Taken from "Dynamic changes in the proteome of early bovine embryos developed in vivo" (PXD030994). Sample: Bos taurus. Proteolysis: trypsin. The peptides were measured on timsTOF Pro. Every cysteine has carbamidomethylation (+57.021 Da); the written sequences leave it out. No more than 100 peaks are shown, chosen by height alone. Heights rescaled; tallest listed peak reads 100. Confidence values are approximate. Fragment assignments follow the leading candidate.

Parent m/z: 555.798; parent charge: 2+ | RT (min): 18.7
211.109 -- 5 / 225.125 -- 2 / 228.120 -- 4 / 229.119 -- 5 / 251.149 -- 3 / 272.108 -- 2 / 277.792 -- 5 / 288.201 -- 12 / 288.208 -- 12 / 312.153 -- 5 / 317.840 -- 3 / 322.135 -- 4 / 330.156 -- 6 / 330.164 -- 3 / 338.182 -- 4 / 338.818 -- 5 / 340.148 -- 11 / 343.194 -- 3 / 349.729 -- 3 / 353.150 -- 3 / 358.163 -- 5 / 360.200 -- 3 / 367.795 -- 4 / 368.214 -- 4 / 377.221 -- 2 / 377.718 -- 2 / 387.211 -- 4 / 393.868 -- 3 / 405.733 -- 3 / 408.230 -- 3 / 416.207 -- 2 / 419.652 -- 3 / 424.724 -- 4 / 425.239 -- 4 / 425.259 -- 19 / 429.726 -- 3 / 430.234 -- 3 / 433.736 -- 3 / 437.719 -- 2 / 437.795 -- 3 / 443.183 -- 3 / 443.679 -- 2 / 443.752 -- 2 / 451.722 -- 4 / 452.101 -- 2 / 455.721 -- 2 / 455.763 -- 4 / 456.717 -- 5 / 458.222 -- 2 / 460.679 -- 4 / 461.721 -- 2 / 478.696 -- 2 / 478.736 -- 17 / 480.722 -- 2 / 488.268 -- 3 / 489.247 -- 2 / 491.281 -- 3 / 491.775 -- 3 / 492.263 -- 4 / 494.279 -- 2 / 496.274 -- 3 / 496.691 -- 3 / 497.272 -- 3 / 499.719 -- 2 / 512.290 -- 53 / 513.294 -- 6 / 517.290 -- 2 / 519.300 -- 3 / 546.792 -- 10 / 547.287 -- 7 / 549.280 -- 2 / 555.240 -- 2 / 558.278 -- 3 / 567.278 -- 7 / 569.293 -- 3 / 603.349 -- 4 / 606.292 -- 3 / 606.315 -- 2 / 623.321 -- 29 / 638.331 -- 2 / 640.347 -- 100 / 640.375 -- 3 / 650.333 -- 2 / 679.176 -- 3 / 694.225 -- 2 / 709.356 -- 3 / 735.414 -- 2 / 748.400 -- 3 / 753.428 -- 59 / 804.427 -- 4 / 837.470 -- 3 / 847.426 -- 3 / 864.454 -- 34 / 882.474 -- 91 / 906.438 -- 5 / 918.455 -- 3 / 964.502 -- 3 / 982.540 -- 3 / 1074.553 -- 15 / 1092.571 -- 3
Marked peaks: 211.11: b2-H2O | 229.12: b2 | 251.15: internal HL | 288.20: y2 | 330.16: a3 | 338.18: internal SHL | 340.15: b3-H2O | 358.16: b3 | 368.21: y6-H2O++ | 377.22: y6++ | 408.23: y3-NH3 | 425.26: y3 | 458.22: internal EIQS | 491.28: y8++ | 494.28: y4-H2O | 512.29: y4 | 513.29: y4 M+1 | 546.79: p-H2O++ | 623.32: y5-NH3 | 640.35: y5 | 735.41: y6-H2O | 753.43: y6 | 864.45: y7-H2O | 882.47: y7 | 918.46: b8-H2O | 964.50: y8-NH3
Top candidate: EVEIQSHLR
Reliability: very high
Modifications: none | Calculated monoisotopic mass: 1109.5829 Da | Matched intensity: 63% | Source protein: Aurora kinase A (AURKA, Q2TA06) | Residues: 181-189 | Measured neutral mass: 1109.581 Da